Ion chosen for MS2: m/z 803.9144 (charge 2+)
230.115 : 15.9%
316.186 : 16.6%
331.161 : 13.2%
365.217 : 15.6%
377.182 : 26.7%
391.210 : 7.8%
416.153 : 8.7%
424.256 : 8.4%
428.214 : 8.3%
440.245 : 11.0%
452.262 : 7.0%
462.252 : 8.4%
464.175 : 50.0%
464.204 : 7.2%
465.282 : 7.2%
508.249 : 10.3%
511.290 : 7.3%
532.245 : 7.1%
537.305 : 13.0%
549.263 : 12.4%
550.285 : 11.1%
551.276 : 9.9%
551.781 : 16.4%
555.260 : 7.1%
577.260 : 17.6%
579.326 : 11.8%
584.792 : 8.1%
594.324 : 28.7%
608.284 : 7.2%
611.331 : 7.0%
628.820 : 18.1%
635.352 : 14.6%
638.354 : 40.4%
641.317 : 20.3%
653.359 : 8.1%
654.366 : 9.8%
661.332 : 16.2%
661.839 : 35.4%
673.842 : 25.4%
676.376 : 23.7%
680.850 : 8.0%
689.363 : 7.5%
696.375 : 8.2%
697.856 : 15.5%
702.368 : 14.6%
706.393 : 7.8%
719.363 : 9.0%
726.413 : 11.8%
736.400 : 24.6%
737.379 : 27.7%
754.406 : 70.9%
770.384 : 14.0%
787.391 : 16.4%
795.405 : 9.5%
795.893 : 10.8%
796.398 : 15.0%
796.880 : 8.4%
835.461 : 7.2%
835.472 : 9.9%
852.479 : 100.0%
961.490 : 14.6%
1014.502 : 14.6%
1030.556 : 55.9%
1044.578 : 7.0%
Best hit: NADYIPYLANIDPK
Probability: 60%
Neutral mass: 1605.814 Da
Interpreted peaks:
mz,ion
1030.56,y9
464.18,b4
577.26,b5
702.37,y12-H2O++
549.26,a5
795.41,prec-NH3++

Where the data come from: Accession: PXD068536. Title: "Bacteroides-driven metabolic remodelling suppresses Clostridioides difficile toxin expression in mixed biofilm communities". This one is from Phocaeicola dorei CL02T00C15. The study asks how Bacteroides species change Clostridioides difficile toxin expression in mixed biofilms. Proteomics compares Phocaeicola (Bacteroides) dorei biofilms grown alone with biofilms co-cultured with C. difficile, three biological replicates each. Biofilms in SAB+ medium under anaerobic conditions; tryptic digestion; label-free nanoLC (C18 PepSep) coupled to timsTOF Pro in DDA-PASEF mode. Protein digestion was performed with trypsin. The instrument was timsTOF Pro.